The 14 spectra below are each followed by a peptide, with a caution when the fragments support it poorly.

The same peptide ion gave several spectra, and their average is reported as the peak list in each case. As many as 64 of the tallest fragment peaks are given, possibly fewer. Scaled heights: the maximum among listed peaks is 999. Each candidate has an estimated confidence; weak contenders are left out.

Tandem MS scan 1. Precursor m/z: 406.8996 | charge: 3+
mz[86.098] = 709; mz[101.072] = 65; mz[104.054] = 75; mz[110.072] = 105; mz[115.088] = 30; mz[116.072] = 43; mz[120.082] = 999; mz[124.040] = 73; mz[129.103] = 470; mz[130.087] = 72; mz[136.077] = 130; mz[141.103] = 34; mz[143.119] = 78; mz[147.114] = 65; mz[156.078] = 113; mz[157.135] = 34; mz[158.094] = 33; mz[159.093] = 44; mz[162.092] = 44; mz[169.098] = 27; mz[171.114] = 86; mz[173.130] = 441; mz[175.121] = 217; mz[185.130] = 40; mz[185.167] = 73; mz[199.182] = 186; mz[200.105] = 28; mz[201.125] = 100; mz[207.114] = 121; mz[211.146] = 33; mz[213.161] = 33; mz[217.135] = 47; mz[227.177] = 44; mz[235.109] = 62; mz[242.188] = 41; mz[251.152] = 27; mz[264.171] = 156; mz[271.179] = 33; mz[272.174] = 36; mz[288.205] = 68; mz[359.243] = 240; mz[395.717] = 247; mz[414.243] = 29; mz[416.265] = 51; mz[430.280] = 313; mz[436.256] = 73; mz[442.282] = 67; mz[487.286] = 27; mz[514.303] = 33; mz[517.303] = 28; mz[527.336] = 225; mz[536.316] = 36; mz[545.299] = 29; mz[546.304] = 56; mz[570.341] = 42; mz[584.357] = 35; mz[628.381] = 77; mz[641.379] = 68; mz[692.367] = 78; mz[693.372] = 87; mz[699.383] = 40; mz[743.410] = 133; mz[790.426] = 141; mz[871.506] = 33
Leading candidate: FSLKDTPAALR
ID confidence: 0.99
Fragment matches:
| m/z | ion |
|---|---|
| 175.121 | y1 |
| 288.205 | y2 |
| 359.243 | y3 |
| 430.280 | y4 |
| 527.336 | y5 |
| 264.171 | y5 2+ |
| 628.381 | y6 |
| 743.410 | y7 |
| 871.506 | y8 |
| 436.256 | y8 2+ |
| 536.316 | y10 2+ |
| 235.109 | b2 |
| 692.367 | b6 |
| 158.094 | y1-NH3 |
| 271.179 | y2-NH3 |
| 207.114 | a2 |
| 141.103 | PA-CO internal |
| 157.135 | AL-CO internal |
| 169.098 | PA internal |
| 173.130 | SL-CO internal |
| 185.130 | AL internal |
| 201.125 | SL internal |
| 242.188 | LK internal |
| 86.098 | imm. L/I |
| 120.082 | imm. F |

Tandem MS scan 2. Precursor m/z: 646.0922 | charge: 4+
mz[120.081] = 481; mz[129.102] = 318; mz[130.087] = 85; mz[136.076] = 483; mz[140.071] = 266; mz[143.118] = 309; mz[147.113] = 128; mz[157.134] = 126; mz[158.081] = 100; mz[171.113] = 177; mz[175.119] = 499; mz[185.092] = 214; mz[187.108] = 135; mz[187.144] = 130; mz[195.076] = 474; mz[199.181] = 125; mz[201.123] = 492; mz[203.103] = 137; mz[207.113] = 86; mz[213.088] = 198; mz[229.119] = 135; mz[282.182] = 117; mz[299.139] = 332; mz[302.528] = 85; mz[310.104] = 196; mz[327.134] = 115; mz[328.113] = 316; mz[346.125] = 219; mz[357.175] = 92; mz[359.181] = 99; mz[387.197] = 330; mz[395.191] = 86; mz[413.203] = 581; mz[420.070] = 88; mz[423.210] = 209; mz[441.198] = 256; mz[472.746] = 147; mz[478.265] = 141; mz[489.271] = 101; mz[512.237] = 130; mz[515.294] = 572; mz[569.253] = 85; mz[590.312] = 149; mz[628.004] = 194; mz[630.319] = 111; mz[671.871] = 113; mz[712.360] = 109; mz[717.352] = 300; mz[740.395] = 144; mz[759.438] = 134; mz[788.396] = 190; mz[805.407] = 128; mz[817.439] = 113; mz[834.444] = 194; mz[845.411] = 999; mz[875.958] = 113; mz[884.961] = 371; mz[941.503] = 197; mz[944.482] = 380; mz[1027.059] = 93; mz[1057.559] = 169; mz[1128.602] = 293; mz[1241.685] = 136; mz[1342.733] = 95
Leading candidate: ETDIAGILTSTHTIALVGASDKPDR
ID confidence: 0.99
Fragment matches:
| m/z | ion |
|---|---|
| 175.119 | y1 |
| 387.197 | y3 |
| 515.294 | y4 |
| 630.319 | y5 |
| 717.352 | y6 |
| 359.181 | y6 2+ |
| 788.396 | y7 |
| 845.411 | y8 |
| 423.210 | y8 2+ |
| 944.482 | y9 |
| 472.746 | y9 2+ |
| 1057.559 | y10 |
| 1128.602 | y11 |
| 1241.685 | y12 |
| 1342.733 | y13 |
| 671.871 | y13 2+ |
| 740.395 | y14 2+ |
| 834.444 | y16 2+ |
| 884.961 | y17 2+ |
| 590.312 | y17 3+ |
| 941.503 | y18 2+ |
| 628.004 | y18 3+ |
| 346.125 | b3 |
| 875.958 | y17-H2O 2+ |
| 213.088 | b2-H2O |
| 328.113 | b3-H2O |
| 441.198 | b4-H2O |
| 512.237 | b5-H2O |
| 569.253 | b6-H2O |
| 203.103 | a2 |
| 143.118 | GI-CO internal |
| 171.113 | GI internal |
| 201.123 | DI-CO internal |
| 229.119 | DI internal |
| 357.175 | DIAG internal |

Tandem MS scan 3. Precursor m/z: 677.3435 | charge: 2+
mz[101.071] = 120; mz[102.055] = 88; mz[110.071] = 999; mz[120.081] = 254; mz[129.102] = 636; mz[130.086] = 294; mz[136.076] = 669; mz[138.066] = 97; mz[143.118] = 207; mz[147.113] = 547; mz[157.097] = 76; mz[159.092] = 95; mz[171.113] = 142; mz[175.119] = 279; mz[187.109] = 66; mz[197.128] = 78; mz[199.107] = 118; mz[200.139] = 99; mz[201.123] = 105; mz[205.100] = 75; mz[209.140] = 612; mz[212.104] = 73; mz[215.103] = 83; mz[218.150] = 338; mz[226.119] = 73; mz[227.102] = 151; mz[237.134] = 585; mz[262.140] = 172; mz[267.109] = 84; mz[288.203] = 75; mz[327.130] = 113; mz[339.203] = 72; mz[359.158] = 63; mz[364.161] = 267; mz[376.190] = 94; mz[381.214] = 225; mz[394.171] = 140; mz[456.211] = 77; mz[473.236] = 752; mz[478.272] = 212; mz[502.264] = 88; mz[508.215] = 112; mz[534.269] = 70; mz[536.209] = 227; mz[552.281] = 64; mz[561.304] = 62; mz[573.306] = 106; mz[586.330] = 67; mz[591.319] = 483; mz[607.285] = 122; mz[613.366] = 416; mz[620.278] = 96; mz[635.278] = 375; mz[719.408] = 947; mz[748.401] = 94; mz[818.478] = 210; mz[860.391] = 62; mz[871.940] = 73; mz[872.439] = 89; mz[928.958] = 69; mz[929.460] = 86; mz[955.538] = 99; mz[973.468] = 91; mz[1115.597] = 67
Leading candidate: GDPEHVPAGIYAK
ID confidence: 0.99
Fragment matches:
| m/z | ion |
|---|---|
| 147.113 | y1 |
| 218.150 | y2 |
| 381.214 | y3 |
| 719.408 | y7 |
| 818.478 | y8 |
| 955.538 | y9 |
| 478.272 | y9 2+ |
| 591.319 | y11 2+ |
| 536.209 | b5 |
| 635.278 | b6 |
| 860.391 | b9 |
| 973.468 | b10 |
| 129.102 | y1-H2O |
| 130.086 | y1-NH3 |
| 200.139 | y2-H2O |
| 201.123 | y2-NH3 |
| 508.215 | a5 |
| 607.285 | a6 |
| 143.118 | GI-CO internal |
| 171.113 | GI internal |
| 197.128 | VP internal |
| 199.107 | PE-CO internal |
| 209.140 | HV-CO internal |
| 226.119 | PAG internal |
| 227.102 | PE internal |
| 237.134 | HV internal |
| 267.109 | EH internal |
| 339.203 | PAGI internal |
| 364.161 | PEH internal |
| 502.264 | PAGIY internal |
| 573.306 | PAGIYA internal |
| 102.055 | imm. E |
| 110.071 | imm. H |
| 136.076 | imm. Y |

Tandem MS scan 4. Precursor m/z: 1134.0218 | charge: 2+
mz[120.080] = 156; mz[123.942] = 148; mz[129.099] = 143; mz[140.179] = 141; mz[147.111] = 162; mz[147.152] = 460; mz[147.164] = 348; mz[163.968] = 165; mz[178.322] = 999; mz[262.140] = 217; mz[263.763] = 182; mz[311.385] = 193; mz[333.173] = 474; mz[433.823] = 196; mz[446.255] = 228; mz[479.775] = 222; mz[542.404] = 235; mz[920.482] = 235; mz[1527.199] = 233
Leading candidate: FNSGEFNGLDHEAAFNAIADK
ID confidence: 0.90
Fragment matches:
| m/z | ion |
|---|---|
| 147.111 | y1 |
| 262.140 | y2 |
| 333.173 | y3 |
| 446.255 | y4 |
| 920.482 | y9 |
| 129.099 | y1-H2O |
| 120.080 | imm. F |

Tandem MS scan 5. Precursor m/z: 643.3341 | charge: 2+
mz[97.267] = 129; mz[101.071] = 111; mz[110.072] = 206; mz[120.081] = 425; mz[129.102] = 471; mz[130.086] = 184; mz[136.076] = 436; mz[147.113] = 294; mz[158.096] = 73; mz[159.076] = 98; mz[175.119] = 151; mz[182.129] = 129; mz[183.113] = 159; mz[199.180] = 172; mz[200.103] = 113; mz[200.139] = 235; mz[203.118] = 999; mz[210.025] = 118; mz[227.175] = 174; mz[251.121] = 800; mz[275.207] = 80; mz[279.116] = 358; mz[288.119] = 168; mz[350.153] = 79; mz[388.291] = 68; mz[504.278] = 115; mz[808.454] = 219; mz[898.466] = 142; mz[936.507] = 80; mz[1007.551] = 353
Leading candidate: FMAQYQELKK
ID confidence: 0.99
Fragment matches:
| m/z | ion |
|---|---|
| 147.113 | y1 |
| 275.207 | y2 |
| 388.291 | y3 |
| 808.454 | y6 |
| 936.507 | y7 |
| 1007.551 | y8 |
| 504.278 | y8 2+ |
| 279.116 | b2 |
| 350.153 | b3 |
| 129.102 | y1-H2O |
| 130.086 | y1-NH3 |
| 251.121 | a2 |
| 200.103 | AQ internal |
| 101.071 | imm. Q |
| 120.081 | imm. F |
| 136.076 | imm. Y |

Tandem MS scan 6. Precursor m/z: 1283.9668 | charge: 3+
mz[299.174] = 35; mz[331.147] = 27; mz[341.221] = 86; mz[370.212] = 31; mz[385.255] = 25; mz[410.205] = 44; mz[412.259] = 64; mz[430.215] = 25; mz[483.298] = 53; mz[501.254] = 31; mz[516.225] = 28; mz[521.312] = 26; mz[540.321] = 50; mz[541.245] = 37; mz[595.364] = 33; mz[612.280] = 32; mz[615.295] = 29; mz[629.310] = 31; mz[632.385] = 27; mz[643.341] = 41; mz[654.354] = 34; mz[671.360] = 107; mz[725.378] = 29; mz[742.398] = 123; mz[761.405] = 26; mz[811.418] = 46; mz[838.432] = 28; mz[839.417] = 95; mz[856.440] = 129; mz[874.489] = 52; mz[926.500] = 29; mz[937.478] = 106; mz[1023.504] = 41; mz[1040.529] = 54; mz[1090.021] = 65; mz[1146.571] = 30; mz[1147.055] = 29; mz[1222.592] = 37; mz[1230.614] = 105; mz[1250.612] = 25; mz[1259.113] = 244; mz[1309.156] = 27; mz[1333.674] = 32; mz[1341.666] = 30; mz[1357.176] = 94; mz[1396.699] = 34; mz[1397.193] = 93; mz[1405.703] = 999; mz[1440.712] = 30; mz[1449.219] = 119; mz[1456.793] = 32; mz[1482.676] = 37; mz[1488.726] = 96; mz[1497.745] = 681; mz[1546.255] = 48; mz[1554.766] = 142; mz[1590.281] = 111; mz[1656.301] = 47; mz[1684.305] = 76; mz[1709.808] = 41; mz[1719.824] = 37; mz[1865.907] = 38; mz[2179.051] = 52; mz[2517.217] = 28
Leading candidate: FYLISHIPGADYIDTNEVESEPLWNKVSDEQLK
ID confidence: 0.60
Fragment matches:
| m/z | ion |
|---|---|
| 1456.793 | y12 |
| 1488.726 | y26 2+ |
| 761.405 | b6 |
| 874.489 | b7 |
| 615.295 | y5-NH3 |
| 1341.666 | y11-H2O |
| 671.360 | y11-H2O 2+ |
| 856.440 | b7-H2O |

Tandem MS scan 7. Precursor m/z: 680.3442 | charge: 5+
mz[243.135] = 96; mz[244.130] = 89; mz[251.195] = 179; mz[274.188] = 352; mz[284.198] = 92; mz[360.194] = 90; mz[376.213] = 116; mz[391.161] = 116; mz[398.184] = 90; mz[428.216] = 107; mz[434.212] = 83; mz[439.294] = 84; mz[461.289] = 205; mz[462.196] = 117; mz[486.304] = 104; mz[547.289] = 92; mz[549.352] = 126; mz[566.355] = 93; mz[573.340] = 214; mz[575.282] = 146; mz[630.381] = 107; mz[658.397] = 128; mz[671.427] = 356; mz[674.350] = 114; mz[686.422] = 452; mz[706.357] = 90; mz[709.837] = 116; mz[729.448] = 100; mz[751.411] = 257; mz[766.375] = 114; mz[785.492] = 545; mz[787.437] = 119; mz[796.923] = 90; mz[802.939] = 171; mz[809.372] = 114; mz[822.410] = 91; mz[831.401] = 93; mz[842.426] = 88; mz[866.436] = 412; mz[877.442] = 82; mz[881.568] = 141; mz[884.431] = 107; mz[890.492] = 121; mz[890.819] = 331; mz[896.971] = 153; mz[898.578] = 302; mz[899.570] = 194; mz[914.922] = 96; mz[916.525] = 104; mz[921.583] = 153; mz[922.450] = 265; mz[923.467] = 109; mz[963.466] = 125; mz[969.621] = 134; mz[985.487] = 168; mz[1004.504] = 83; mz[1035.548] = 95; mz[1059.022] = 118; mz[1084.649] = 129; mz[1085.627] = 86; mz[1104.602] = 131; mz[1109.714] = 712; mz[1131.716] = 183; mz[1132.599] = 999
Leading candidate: GATAVPGFIDAHLHIESSMMTPVTFETATLPR
ID confidence: 0.55
Other contenders: FEPMELTNDAVIKVIGVGGGGGNAVEHM(ox)VRER 0.10
Fragment matches (first sequence):
| m/z | ion |
|---|---|
| 486.304 | y4 |
| 658.397 | y6 |
| 787.437 | y7 |
| 1035.548 | y9 |
| 916.525 | y8-H2O |

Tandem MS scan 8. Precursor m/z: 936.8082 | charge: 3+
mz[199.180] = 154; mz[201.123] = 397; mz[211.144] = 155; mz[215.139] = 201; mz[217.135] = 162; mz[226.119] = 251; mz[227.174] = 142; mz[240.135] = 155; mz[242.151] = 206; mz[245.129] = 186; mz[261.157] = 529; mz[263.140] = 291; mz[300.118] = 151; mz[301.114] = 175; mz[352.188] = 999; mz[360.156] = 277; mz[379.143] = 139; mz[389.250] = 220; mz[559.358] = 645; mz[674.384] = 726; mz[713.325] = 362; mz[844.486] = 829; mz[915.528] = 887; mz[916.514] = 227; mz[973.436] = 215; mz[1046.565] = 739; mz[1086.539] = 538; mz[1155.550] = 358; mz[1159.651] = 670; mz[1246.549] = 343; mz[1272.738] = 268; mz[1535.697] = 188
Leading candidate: FPDPAAN(deam)PYLC(cam)FAALLMAGLDGIKNK
ID confidence: 0.90
Fragment matches:
| m/z | ion |
|---|---|
| 261.157 | y2 |
| 389.250 | y3 |
| 559.358 | y5 |
| 674.384 | y6 |
| 844.486 | y8 |
| 915.528 | y9 |
| 1046.565 | y10 |
| 1159.651 | y11 |
| 1272.738 | y12 |
| 245.129 | b2 |
| 360.156 | b3 |
| 217.135 | a2 |
| 199.180 | LL-CO internal |
| 227.174 | LL internal |
| 240.135 | PAA internal |
| 242.151 | AGL internal |
| 379.143 | C(cam)FA internal |

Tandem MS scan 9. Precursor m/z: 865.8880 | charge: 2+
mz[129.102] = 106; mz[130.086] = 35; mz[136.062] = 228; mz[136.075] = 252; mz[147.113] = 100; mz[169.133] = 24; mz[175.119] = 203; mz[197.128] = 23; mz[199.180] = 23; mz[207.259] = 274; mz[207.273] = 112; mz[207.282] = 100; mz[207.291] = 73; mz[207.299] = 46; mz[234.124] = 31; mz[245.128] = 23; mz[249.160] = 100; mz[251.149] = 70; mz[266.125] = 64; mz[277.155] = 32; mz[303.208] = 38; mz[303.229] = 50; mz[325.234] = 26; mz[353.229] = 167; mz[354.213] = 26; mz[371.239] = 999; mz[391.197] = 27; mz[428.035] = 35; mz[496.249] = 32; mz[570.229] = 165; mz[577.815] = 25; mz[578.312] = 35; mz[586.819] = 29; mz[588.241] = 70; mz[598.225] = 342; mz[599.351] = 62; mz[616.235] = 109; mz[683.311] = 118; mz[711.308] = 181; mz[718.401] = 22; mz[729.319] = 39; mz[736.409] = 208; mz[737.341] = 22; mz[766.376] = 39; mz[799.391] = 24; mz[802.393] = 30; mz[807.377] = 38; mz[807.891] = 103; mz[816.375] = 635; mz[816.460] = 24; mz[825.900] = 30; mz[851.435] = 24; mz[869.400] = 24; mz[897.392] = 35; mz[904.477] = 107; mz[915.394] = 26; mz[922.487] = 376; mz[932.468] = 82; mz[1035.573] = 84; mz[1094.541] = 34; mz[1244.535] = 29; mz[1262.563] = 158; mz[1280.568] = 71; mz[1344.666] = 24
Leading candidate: EYADHIWH(ph)IDPVR
ID confidence: 0.99
Fragment matches:
| m/z | ion |
|---|---|
| 175.119 | y1 |
| 371.239 | y3 |
| 599.351 | y5 |
| 816.375 | y6 |
| 616.235 | b5 |
| 729.319 | b6 |
| 915.394 | b7 |
| 353.229 | y3-H2O |
| 354.213 | y3-NH3 |
| 598.225 | b5-H2O |
| 711.308 | b6-H2O |
| 897.392 | b7-H2O |
| 588.241 | a5 |
| 169.133 | PV-CO internal |
| 197.128 | PV internal |
| 251.149 | HI internal |
| 136.075 | imm. Y |

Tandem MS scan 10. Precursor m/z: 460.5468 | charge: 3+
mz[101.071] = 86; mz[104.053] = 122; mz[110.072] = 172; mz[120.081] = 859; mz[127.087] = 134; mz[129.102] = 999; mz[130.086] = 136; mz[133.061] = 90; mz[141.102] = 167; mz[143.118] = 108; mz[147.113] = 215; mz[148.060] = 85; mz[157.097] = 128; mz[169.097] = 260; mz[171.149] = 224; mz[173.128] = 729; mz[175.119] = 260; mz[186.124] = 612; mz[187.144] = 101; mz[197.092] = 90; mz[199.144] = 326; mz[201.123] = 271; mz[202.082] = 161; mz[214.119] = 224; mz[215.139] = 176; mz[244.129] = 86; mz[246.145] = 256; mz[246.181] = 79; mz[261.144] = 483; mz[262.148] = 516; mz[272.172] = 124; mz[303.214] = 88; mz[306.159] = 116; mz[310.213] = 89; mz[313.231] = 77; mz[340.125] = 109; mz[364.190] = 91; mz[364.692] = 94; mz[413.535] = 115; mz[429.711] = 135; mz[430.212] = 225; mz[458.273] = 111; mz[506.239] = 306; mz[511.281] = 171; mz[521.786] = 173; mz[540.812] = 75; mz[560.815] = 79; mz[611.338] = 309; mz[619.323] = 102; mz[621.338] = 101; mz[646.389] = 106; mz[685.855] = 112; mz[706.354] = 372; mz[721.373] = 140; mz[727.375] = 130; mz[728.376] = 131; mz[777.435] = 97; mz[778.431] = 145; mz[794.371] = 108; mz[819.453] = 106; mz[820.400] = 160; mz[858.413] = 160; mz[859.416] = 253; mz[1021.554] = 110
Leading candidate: FSDHVSDNTMVK
ID confidence: 0.90
Fragment matches:
| m/z | ion |
|---|---|
| 147.113 | y1 |
| 246.181 | y2 |
| 794.371 | y7 |
| 129.102 | y1-H2O |
| 130.086 | y1-NH3 |
| 104.053 | imm. M |
| 110.072 | imm. H |
| 120.081 | imm. F |

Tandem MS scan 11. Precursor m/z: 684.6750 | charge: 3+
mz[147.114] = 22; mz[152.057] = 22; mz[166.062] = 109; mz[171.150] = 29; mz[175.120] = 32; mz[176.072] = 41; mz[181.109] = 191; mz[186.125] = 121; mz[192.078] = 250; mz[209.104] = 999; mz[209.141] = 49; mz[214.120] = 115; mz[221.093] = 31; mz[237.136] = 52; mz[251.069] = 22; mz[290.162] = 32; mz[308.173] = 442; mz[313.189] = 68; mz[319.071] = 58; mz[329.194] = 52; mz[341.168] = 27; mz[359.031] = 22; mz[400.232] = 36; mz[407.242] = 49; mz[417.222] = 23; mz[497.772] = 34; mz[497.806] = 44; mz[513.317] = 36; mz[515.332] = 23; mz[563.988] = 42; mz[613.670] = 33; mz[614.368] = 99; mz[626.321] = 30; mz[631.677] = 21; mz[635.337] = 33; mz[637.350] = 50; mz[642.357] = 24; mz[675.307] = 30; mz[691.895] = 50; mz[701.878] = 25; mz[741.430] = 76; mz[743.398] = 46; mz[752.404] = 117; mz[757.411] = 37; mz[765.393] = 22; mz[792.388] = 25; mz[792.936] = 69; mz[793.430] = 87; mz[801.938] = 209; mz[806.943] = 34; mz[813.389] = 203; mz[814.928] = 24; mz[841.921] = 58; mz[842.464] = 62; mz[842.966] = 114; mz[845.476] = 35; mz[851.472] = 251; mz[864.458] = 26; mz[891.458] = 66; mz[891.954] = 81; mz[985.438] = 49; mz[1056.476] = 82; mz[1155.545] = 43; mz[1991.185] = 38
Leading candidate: EVADIRNVVAGDPSPDGQGR
ID confidence: 0.90
Fragment matches:
| m/z | ion |
|---|---|
| 175.120 | y1 |
| 417.222 | y4 |
| 813.389 | y8 |
| 985.438 | y10 |
| 1056.476 | y11 |
| 1155.545 | y12 |

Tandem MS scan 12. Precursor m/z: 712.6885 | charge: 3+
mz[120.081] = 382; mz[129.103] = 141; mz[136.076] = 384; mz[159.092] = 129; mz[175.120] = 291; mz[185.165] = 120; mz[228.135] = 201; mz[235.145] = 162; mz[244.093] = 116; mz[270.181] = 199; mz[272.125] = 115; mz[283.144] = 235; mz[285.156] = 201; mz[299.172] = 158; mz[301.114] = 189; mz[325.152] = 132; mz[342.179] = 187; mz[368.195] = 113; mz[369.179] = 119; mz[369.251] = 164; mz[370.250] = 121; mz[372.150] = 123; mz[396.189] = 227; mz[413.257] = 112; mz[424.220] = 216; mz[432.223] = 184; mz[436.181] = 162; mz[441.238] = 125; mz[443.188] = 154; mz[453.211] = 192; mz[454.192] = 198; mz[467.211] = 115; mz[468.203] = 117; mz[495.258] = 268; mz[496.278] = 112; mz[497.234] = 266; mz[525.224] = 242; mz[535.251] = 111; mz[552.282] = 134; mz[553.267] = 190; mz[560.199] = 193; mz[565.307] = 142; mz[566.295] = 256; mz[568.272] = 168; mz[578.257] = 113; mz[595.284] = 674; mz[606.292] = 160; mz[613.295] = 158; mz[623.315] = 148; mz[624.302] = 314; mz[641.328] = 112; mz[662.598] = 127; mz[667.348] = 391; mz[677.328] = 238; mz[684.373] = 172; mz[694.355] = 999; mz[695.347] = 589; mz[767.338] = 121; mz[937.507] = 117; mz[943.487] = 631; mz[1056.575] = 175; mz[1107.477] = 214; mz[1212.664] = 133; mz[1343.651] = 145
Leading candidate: FYSNLHPALADNVVYAADR
ID confidence: 0.90
Fragment matches:
| m/z | ion |
|---|---|
| 175.120 | y1 |
| 432.223 | y4 |
| 595.284 | y5 |
| 694.355 | y6 |
| 1343.651 | b12 |
| 578.257 | y5-NH3 |
| 677.328 | y6-NH3 |
| 283.144 | a2 |
| 301.114 | ADN internal |
| 120.081 | imm. F |
| 136.076 | imm. Y |
| 695.347 | y6 13C |

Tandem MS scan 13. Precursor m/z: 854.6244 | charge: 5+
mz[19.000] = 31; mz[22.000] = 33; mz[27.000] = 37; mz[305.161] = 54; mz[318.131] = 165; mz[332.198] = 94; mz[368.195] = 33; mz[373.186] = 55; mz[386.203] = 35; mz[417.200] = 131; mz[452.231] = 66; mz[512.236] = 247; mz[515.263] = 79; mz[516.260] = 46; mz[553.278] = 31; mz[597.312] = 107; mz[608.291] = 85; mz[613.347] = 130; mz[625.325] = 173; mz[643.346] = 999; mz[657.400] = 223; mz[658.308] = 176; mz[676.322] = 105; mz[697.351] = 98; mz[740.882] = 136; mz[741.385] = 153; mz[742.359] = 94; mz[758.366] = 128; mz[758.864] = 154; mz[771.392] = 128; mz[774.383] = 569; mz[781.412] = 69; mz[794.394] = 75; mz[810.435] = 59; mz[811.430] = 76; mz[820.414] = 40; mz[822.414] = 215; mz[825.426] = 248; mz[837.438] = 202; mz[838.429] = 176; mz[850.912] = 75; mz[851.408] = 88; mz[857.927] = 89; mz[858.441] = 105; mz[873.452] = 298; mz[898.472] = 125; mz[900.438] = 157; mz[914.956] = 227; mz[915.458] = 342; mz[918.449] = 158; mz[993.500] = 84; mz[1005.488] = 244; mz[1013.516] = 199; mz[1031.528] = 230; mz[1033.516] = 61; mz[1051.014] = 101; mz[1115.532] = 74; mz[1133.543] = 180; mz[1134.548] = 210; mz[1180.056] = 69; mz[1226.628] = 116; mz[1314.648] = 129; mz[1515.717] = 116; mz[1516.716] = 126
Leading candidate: FLAFEEGYLRPQFITVEEDGVNAYSSLPRDPDFYRK
ID confidence: 0.90
Fragment matches:
| m/z | ion |
|---|---|
| 613.347 | y4 |
| 825.426 | y6 |
| 597.312 | y9 2+ |
| 697.351 | y11 2+ |
| 740.882 | y12 2+ |
| 822.414 | y13 2+ |
| 857.927 | y14 2+ |
| 914.956 | y15 2+ |
| 332.198 | b3 |
| 1226.628 | b10 |
| 898.472 | b15-NH3 2+ |
| 1134.548 | b19-NH3 2+ |
| 373.186 | PQF internal |
| 741.385 | y12 2+ 13C |
| 858.441 | y14 2+ 13C |
| 915.458 | y15 2+ 13C |

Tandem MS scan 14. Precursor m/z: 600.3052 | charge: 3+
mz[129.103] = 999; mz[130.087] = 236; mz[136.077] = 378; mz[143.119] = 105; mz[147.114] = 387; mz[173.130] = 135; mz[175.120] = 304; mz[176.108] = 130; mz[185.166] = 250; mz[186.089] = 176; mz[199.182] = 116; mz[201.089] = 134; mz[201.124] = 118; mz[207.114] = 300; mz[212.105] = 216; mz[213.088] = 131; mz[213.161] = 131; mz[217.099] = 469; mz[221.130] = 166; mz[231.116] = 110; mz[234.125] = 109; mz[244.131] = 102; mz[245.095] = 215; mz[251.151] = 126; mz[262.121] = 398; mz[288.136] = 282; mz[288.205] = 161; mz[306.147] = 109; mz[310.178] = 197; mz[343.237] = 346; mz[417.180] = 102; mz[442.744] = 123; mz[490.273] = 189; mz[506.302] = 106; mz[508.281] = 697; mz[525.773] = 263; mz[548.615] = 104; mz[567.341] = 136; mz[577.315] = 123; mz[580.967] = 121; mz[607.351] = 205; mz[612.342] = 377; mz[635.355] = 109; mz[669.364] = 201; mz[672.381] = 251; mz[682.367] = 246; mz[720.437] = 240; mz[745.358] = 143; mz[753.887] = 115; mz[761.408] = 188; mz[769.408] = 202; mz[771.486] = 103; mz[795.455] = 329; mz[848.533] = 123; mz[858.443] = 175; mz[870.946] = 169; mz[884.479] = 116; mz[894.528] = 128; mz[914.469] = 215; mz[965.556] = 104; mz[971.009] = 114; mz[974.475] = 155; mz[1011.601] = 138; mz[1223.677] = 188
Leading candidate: FNAENPDYKIVPTYK
ID confidence: 0.99
Fragment matches:
| m/z | ion |
|---|---|
| 147.114 | y1 |
| 310.178 | y2 |
| 508.281 | y4 |
| 607.351 | y5 |
| 720.437 | y6 |
| 848.533 | y7 |
| 1011.601 | y8 |
| 506.302 | y8 2+ |
| 1223.677 | y10 |
| 612.342 | y10 2+ |
| 669.364 | y11 2+ |
| 769.408 | y13 2+ |
| 262.121 | b2 |
| 129.103 | y1-H2O |
| 130.087 | y1-NH3 |
| 490.273 | y4-H2O |
| 245.095 | b2-NH3 |
| 234.125 | a2 |
| 136.077 | imm. Y |

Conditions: The sample was sourced from Escherichia coli. For these spectra the fragmentation method was HCD.